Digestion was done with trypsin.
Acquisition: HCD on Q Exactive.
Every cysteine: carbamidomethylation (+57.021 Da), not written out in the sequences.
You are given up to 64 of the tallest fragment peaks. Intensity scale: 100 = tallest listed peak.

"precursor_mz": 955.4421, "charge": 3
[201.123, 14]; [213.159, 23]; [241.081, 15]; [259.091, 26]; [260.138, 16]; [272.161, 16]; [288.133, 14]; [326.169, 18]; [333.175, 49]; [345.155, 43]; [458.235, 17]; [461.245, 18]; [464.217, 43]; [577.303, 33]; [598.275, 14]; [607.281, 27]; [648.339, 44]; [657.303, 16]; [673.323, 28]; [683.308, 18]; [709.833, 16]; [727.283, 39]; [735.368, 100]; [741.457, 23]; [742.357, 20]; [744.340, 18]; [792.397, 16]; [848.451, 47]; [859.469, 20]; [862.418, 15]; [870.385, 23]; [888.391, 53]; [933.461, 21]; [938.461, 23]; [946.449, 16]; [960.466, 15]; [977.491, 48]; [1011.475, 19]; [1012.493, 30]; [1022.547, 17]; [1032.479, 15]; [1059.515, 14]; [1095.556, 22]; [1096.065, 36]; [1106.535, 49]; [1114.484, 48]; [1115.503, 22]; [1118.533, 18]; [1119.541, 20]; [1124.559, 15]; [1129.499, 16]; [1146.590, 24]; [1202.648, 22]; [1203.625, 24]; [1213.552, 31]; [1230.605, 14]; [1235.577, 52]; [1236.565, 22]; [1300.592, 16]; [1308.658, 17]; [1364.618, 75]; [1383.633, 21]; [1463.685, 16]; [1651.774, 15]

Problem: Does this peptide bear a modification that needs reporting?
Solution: No.

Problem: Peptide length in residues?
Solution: The peptide has 27 residues.

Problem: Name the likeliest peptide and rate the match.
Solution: LVADEESGSPEVSTVEEEELSALMGEK (99%)

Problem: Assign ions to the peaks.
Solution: y7 735.368, y12 1364.618, b9 888.391, y11 1235.577, y10 1106.535, y3 333.175, b11 1114.484, y9 977.491, y8 848.451, y6 648.339, y4 464.217, y5 577.303, b12 1213.552, int. EE 259.091, b2 213.159, b9-H2O 870.385, b14-H2O 1383.633, b7 744.340, int. PEV 326.169, int. LSA 272.161, y13 1463.685, b6 657.303, b13 1300.592, int. EE-H2O 241.081, y9-NH3 960.466, y15 1651.774, y19++ 1032.479, int. TV 201.123

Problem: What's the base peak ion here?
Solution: For m/z 735.368, the assignment is y7: the last 7 residues (SALMGEK), charge 1+.

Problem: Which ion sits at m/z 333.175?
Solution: The ion y3 accounts for m/z 333.175: the last 3 residues (GEK), charge 1+.

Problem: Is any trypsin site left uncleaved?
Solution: Zero missed sites.

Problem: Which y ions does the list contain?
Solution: y3, y4, y5, y6, y7, y8, y9, y10, y11, y12, y13, y15 and y19.